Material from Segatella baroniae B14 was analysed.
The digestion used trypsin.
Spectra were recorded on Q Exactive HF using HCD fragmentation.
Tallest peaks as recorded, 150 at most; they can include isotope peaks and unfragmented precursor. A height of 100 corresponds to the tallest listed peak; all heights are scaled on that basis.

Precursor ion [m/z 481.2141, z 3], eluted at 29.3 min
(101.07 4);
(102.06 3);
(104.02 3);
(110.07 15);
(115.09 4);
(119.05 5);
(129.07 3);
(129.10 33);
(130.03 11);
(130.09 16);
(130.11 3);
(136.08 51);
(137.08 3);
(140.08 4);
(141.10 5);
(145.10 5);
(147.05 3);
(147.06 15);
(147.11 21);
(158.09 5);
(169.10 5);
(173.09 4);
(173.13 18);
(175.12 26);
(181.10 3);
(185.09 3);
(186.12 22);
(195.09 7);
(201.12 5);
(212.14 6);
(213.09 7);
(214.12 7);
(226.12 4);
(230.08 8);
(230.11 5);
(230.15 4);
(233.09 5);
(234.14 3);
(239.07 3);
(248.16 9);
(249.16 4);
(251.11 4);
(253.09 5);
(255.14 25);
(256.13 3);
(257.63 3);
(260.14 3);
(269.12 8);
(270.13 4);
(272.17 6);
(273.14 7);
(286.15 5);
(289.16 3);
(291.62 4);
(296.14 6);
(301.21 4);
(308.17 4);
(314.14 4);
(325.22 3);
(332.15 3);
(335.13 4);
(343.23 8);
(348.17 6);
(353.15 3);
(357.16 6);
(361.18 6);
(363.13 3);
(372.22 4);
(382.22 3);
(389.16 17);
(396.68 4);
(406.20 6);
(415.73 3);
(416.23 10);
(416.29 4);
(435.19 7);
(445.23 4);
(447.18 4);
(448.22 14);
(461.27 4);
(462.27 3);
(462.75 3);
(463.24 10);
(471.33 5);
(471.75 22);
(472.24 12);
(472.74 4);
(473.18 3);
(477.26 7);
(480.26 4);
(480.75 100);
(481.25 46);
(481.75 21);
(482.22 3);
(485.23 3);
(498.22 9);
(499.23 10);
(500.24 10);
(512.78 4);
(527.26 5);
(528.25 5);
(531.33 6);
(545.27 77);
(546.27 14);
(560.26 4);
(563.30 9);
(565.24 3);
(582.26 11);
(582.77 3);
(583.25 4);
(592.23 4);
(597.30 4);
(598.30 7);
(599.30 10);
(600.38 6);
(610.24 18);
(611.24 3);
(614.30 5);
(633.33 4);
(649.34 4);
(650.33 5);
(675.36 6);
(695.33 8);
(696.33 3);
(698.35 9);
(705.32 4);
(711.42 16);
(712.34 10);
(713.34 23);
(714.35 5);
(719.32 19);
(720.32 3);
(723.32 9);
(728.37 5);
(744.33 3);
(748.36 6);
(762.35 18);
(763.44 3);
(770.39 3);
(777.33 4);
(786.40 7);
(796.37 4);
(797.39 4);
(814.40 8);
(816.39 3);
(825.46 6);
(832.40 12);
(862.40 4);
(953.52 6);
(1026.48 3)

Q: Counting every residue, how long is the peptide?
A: The peptide has 12 residues.

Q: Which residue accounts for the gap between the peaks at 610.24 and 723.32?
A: The residue mass of leucine or isoleucine (L/I) is 113.08, which matches the gap of 113.08.

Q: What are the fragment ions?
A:
ion	m/z
y1	175.12
y3	361.18
y3(2+)	181.10
y4	448.22
y5	545.27
y5(2+)	273.14
y6	719.32
y7	832.40
y8(2+)	485.23
y9	1026.48
b4	473.18
b5	610.24
b6	723.32
y1-NH3	158.09
y5-H2O	527.26
y5-NH3	528.25
y7-H2O	814.40
b5-H2O	592.23
b6-H2O	705.32
a6	695.33
int(PSA)	256.13
int(GHL)	308.17
int(HGH)	332.15
int(HGHL)	445.23
int(DHGH)	447.18
immonium H	110.07
immonium Y	136.08
immonium Y M+1	137.08
y5 M+1	546.27
b5 M+1	611.24
a6 M+1	696.33
y6 M+1	720.32

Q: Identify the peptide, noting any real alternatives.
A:
- YDHGHLC(pam)PSADR (prob. 90%)

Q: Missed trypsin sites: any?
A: The peptide contains none.

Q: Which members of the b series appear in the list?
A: b4, b5 and b6.